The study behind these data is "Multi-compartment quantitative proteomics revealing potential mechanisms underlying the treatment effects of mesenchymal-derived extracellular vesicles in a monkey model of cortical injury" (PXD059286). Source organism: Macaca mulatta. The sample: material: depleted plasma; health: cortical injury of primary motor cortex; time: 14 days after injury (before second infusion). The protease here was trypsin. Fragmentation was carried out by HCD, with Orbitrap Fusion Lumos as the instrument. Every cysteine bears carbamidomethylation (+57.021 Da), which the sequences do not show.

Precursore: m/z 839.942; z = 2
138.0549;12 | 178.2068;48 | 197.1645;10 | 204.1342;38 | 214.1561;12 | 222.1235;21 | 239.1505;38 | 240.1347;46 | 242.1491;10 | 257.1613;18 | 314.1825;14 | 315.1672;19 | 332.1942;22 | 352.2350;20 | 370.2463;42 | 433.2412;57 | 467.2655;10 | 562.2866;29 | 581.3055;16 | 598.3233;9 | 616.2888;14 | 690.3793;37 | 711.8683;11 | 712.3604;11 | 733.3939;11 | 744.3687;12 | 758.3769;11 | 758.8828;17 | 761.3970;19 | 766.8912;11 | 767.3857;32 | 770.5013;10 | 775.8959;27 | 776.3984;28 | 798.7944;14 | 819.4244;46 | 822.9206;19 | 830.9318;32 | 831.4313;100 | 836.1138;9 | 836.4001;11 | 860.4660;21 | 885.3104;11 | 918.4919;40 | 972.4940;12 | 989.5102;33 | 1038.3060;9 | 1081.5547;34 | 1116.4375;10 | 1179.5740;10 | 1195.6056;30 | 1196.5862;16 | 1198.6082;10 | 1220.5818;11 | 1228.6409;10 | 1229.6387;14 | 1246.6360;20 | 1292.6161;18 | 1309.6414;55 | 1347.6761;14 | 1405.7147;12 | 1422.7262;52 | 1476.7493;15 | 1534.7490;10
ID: KQINNYVEKETQGK
Confidence in the match: high, 99%
Close rivals: nothing close
Mods: none
Chemical formula: C72H119N21O25
Monoisotopic mass: 1677.8686 Da
Backbone bonds with an ion: 13 of 13
Residues whose order the peaks leave open: none
Peak assignments:
* 204.1342 = y_2
* 214.1561 = internal QI-CO
* 239.1505 = b_2-H2O
* 240.1347 = b_2-NH3
* 242.1491 = internal QI
* 257.1613 = b_2
* 314.1825 = y_3-H2O
* 315.1672 = y_3-NH3
* 332.1942 = y_3
* 352.2350 = b_3-H2O
* 370.2463 = b_3
* 433.2412 = y_4
* 467.2655 = b_4-NH3
* 562.2866 = y_5
* 581.3055 = b_5-NH3
* 690.3793 = y_6
* 711.8683 = y_12^2+
* 744.3687 = b_6-NH3
* 758.3769 = b_13-NH3^2+
* 758.8828 = b_13-NH3^2+ isotope
* 761.3970 = b_6
* 766.8912 = b_13^2+
* 767.3857 = y_13-NH3^2+
* 775.8959 = y_13^2+
* 776.3984 = y_13^2+ isotope
* 819.4244 = y_7
* 830.9318 = precursor-H2O^2+
* 831.4313 = precursor-NH3^2+
* 860.4660 = b_7
* 918.4919 = y_8
* 989.5102 = b_8
* 1081.5547 = y_9
* 1195.6056 = y_10
* 1228.6409 = b_10-H2O
* 1229.6387 = b_10-H2O isotope
* 1246.6360 = b_10
* 1292.6161 = y_11-NH3
* 1309.6414 = y_11
* 1422.7262 = y_12